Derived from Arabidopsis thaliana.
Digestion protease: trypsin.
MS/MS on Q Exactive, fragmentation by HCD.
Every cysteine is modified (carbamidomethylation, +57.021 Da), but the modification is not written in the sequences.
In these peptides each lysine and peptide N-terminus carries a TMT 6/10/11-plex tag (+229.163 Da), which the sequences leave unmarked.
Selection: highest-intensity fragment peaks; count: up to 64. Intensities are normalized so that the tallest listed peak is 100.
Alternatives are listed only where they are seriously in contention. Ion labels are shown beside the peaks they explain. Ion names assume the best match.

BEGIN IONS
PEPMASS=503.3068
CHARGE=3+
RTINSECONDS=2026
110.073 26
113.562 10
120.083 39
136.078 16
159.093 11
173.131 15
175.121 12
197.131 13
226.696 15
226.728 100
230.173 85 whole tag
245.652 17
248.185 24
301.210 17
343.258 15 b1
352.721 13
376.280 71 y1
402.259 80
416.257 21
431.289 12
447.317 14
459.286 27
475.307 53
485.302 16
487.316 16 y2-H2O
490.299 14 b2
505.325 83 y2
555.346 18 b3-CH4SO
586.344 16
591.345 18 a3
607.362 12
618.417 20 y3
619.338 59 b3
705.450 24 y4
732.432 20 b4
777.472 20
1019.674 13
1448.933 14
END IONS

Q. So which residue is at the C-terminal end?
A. The residue is lysine (K).

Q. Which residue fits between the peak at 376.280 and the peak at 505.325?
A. The gap comes to 129.045. The residue that fits is glutamate (E), residue mass 129.043.

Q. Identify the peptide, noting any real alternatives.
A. IM(+15.99)EIASLEK [99%]

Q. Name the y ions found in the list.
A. y1, y2, y3 and y4.